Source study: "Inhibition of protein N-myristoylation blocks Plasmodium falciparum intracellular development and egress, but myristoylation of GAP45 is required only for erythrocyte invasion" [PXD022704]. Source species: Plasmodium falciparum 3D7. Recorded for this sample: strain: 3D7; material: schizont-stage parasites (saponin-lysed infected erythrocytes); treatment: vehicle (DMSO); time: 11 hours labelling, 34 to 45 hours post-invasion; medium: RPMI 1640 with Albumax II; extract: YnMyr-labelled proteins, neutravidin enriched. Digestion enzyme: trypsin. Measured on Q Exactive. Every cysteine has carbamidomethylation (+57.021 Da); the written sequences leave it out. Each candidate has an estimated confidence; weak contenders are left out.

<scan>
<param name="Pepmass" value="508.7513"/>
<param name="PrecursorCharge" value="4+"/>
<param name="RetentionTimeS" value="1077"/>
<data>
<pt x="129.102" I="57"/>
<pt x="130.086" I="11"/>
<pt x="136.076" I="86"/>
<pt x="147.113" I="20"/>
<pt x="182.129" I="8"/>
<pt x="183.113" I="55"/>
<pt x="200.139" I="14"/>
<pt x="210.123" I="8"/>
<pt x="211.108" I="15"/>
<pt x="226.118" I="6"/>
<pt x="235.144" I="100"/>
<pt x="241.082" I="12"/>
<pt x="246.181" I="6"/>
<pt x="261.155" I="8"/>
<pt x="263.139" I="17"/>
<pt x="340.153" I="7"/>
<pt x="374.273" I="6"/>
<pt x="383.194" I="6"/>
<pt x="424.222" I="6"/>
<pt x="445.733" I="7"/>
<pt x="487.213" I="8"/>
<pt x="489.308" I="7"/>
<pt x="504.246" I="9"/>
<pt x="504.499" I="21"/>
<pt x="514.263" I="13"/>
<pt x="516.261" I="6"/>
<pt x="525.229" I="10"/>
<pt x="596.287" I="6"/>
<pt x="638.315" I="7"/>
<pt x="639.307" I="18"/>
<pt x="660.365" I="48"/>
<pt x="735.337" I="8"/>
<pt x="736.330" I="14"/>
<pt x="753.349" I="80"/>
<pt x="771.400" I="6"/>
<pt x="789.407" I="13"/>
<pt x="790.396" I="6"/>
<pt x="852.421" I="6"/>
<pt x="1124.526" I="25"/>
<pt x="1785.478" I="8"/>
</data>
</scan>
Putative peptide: QVEEGIKENDTEGNDKVK, 99%
Mods: none | Calculated monoisotopic mass: 2030.9756 Da | Share of listed intensity explained: 44% | Source protein: Mature parasite-infected erythrocyte surface antigen (PF3D7_0500800, Q8I492) | Residues: 635-652 | Organism: Plasmodium falciparum | Precursor neutral mass: 2030.976 Da | Residues whose order the peaks leave open: Q1-E4, G5-N9, G13-N14
Fragment matches:
m/z 129.10: y1-H2O
m/z 130.09: y1-NH3
m/z 147.11: y1
m/z 200.14: a2
m/z 210.12: b2-H2O
m/z 211.11: b2-NH3
m/z 246.18: y2
m/z 340.15: b3-NH3
m/z 374.27: y3
m/z 445.73: y8²⁺
m/z 487.21: int(KEND)
m/z 489.31: y4
m/z 504.25: precursor-H2O⁴⁺
m/z 504.50: precursor-NH3⁴⁺
m/z 514.26: b9²⁺
m/z 516.26: y14³⁺
m/z 525.23: b5-H2O
m/z 638.32: b6-H2O
m/z 639.31: b6-NH3
m/z 660.37: y6
m/z 771.40: y7-H2O
m/z 789.41: y7
m/z 1124.53: b10-H2O